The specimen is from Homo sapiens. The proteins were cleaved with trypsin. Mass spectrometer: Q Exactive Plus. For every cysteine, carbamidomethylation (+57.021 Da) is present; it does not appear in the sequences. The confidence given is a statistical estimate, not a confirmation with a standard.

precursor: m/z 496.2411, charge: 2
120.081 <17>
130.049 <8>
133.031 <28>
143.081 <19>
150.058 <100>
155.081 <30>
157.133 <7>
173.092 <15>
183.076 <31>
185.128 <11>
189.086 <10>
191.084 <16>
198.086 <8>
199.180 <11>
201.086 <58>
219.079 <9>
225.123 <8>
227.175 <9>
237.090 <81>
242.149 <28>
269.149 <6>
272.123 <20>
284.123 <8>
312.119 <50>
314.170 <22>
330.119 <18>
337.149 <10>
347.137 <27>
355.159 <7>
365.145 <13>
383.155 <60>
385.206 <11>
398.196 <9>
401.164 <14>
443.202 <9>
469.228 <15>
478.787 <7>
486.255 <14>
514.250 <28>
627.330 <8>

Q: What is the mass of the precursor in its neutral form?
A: First m/z − 1.00728, then × 2: 990.468 Da.

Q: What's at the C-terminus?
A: It is methionine (M).

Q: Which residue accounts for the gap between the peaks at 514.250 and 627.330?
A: The observed gap, 113.080, agrees with the residue mass of leucine or isoleucine (L/I), 113.084.

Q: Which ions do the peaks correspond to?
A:
mz,ion
150.058,y1 +M
237.090,y2 +S
365.145,y3 +Q
201.086,b2 +EA
401.164,b4 +EA
514.250,b5 +L
627.330,b6 +L
219.079,y2-H2O
347.137,y3-H2O
183.076,b2-H2O
312.119,b3-H2O
383.155,b4-H2O
173.092,a2
486.255,a5
157.133,int. AL-CO
185.128,int. AL
199.180,int. LL-CO
227.175,int. LL
242.149,int. LQ
272.123,int. AEA
314.170,int. EAL
385.206,int. AEAL

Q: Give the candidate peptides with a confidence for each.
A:
- EAEALLQSM | 99%